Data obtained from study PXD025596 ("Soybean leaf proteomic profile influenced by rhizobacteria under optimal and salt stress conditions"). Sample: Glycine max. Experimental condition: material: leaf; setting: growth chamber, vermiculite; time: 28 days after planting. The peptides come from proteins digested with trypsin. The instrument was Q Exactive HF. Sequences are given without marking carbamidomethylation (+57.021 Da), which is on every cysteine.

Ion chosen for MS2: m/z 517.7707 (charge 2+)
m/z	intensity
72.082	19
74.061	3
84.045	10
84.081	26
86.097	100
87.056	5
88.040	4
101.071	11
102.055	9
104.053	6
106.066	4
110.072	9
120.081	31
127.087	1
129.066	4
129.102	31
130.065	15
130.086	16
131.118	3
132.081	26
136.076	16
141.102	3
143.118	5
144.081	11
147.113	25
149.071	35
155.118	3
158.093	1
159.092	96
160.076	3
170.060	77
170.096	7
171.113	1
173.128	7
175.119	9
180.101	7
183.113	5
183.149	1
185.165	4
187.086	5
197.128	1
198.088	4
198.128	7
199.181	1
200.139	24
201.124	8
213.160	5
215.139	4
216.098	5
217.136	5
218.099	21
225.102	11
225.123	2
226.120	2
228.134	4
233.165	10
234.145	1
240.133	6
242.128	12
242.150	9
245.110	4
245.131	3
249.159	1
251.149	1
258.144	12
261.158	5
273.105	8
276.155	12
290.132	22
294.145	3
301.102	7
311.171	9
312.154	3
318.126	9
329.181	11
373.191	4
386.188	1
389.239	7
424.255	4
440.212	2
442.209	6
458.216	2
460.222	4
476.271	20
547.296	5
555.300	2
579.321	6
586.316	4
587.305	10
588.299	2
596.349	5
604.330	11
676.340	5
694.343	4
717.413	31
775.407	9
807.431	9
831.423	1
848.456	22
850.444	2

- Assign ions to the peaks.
  imm E-18 = 84.045; imm K-17 = 84.081; imm L/I = 86.097; imm Q = 101.071; imm E = 102.055; imm M = 104.053; y(1)-18 = 129.102; y(1)-17 = 130.086; y(1) = 147.113; imm W = 159.092; y(2)-18 = 258.144; y(2) = 276.155; a(2) = 290.132; IQS-18 internal = 311.171; b(2) = 318.126; IQS internal = 329.181; MIQ internal = 373.191; y(3) = 389.239; MIQS internal = 460.222; y(4) = 476.271; y(5)-18 = 586.316; y(5)-17 = 587.305; y(5) = 604.330; y(6) = 717.413; y(7)-17 = 831.423; y(7) = 848.456

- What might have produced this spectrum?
  WMIQSLEK (almost certain)

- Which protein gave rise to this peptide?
  CRAL-TRIO domain-containing protein (LOC100806382, I1KWA0), residues 342 to 349 (not unique: other genes encoding it, 1).

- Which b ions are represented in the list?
  b2.

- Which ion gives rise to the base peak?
  At m/z 86.097 the ion is imm L/I, which denotes the immonium ion of leucine or isoleucine.

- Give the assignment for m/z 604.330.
  m/z 604.330 is assigned as y(5), that is, the last 5 residues (QSLEK), charge 1+.